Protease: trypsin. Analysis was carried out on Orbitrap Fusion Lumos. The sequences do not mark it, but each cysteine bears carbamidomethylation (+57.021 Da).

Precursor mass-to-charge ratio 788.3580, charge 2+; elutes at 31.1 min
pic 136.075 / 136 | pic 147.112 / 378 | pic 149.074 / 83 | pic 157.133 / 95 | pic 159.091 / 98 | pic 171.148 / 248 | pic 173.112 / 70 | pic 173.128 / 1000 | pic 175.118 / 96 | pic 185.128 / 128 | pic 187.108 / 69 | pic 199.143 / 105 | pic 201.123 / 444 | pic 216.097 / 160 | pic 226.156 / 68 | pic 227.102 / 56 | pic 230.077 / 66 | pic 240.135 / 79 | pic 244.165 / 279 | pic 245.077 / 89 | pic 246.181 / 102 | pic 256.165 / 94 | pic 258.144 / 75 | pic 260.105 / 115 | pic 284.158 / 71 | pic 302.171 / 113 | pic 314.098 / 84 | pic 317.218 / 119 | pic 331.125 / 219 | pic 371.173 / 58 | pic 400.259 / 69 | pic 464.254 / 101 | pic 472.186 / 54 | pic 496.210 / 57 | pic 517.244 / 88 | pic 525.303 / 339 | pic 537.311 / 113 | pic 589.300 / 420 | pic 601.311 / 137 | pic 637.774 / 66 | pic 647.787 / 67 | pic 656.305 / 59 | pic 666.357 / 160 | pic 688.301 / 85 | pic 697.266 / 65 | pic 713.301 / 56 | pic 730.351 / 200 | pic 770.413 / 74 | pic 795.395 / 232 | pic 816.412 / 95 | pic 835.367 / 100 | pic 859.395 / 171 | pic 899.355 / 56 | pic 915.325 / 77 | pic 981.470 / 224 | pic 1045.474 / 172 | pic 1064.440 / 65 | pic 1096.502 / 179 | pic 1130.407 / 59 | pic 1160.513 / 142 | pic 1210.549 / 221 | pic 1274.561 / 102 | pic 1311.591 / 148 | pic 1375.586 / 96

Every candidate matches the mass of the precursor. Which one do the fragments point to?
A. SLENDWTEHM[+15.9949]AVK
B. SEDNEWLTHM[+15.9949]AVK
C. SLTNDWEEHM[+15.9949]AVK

C, that is, SLTNDWEEHM[+15.9949]AVK. The b and y ions that match come to 9 for A, 5 for B and 14 for C.

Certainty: near certain, 99%
Ions assigned: y1 +K at 147.11; y2 +V at 246.18; y3 +A at 317.22; y4 +M[+15.9949] at 464.25; y5 +H at 601.31; y6 +E at 730.35; y7 +E at 859.40; y8 +W at 1045.47; y9 +D at 1160.51; y10++ +N at 637.77; y11 +T at 1375.59; y11++ at 688.30; b2 +SL at 201.12; b3 +T at 302.17; y5-CH4SO at 537.31; y6-CH4SO at 666.36; y7-CH4SO at 795.40; y8-CH4SO at 981.47; y9-CH4SO at 1096.50; y10-CH4SO at 1210.55; y11-CH4SO at 1311.59; y11-CH4SO++ at 656.31; b3-H2O at 284.16; a2 at 173.13; internal-TND at 331.13; imm. W at 159.09